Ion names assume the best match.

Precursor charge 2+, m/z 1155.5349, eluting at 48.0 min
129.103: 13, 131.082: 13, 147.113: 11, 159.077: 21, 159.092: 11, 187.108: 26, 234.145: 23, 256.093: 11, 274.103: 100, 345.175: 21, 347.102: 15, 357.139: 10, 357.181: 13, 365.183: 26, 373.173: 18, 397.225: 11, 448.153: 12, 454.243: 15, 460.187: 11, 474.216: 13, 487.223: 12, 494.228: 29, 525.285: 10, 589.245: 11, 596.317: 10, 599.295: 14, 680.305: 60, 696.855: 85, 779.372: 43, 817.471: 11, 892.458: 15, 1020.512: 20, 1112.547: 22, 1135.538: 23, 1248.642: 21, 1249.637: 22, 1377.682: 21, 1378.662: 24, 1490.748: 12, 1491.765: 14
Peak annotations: 147.113 -> y1 +K; 234.145 -> y2 +S; 365.183 -> y3 +M; 494.228 -> y4 +E; 680.305 -> y5 +W; 779.372 -> y6 +V; 892.458 -> y7 +I; 1020.512 -> y9 +GA; 1135.538 -> y10 +D; 1248.642 -> y11 +I; 1377.682 -> y12 +E; 1490.748 -> y13 +L; 159.077 -> b2 +SA; 274.103 -> b3 +D; 373.173 -> b4 +V; 474.216 -> b5 +T; 589.245 -> b6 +D; 129.103 -> y1-18; 256.093 -> b3-18; 131.082 -> a2; 345.175 -> a4; 347.102 -> internal-DC(+57.02)A; 460.187 -> internal-DC(+57.02)AL; 159.092 -> Imm-W; 1249.637 -> y11 isotope
Proposed peptides:
  SADVTDC(+57.02)ALEIDGAIVWEMSK: 99%
Modified residues: carbamidomethylation on C7 | Formula: C98H156N24O36S2 | Calculated mass: 2309.0555 Da | Matched intensity: 67% | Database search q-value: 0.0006 | Neutral mass: 2309.055 Da | Termini: one end was not made by the enzyme | Order not fixed by the main ion series: S1-A2, C7-A8, G13-A14

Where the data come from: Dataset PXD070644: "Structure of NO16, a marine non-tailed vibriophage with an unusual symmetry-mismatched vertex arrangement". Species in the dataset: Vibrio anguillarum and Elsinorevirus NO16. For digestion, trypsin was used. Fragmentation: HCD; instrument: Orbitrap Exploris 240.